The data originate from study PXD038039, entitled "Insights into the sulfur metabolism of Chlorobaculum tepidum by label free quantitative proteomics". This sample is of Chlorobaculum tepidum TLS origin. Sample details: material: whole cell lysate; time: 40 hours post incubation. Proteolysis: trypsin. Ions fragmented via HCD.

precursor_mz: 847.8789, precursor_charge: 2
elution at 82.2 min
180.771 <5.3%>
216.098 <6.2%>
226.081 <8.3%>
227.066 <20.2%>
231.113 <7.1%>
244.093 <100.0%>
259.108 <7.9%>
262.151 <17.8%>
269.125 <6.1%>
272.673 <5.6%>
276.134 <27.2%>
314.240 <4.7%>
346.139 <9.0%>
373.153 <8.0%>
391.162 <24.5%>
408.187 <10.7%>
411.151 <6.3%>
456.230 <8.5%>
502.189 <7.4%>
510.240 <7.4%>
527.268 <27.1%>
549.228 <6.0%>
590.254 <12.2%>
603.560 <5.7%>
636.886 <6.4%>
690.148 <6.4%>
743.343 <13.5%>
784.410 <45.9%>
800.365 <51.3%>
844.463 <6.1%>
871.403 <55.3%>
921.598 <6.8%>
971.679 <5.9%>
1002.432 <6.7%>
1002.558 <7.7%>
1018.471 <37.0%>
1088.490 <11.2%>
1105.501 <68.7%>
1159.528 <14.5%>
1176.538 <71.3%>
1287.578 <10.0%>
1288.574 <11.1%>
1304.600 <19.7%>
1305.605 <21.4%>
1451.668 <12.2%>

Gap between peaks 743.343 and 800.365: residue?
Peak-to-peak difference 57.022; matches glycine (G), residue mass 57.021.

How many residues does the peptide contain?
It contains 16 residues.

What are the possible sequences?
DQFQASFAGSEAGHSR - 0.99

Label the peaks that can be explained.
{"216.10": "a2", "226.08": "b2-18", "227.07": "b2-17", "244.09": "b2", "262.15": "y2", "276.13": "internal QF", "373.15": "b3-18", "391.16": "b3", "456.23": "y4", "502.19": "b4-17", "510.24": "y5-17", "527.27": "y5", "590.25": "b5", "743.34": "y7", "800.37": "y8", "871.40": "y9", "1018.47": "y10", "1105.50": "y11", "1176.54": "y12", "1287.58": "y13-17", "1288.57": "y13-17+i", "1304.60": "y13", "1305.61": "y13+i", "1451.67": "y14"}